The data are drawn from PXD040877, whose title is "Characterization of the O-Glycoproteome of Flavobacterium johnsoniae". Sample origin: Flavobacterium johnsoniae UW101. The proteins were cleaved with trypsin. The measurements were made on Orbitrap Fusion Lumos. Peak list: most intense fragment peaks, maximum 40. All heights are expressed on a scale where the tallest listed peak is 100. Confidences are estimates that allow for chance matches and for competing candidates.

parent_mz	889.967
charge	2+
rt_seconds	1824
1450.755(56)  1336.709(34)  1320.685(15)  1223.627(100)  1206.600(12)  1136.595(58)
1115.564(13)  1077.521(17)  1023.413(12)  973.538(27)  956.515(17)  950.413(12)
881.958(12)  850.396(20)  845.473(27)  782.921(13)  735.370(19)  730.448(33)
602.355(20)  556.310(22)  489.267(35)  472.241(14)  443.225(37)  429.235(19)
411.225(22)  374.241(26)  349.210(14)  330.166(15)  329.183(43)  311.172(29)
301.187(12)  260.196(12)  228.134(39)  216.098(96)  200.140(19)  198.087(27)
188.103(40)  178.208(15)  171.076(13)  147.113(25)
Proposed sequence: NTLNLSYQDKIDNIK [secure, 99%]
Mods: none
Elemental formula: C77H127N21O27
Theoretical neutral mass: 1777.9210 Da
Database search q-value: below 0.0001
From protein: Secretion system C-terminal sorting domain-containing protein (Fjoh_2150, A5FHZ4)
Position in protein: 293-307
Neutral mass: 1777.919 Da
Residues the ladder does not order: N1-T2
Peak labels:
1223.627  y10
216.098  b2
1136.595  y9
1450.755  y12
329.183  b3
188.103  a2
228.134  internal-LN
443.225  b4
489.267  y4
1336.709  y11
730.448  y6
311.172  b3-H2O
973.538  y8
198.087  b2-H2O
845.473  y7
374.241  y3
147.113  y1
556.310  b5
602.355  y5
200.140  internal-LN-CO
472.241  y4-NH3
1206.600  y10-NH3
260.196  y2
301.187  a3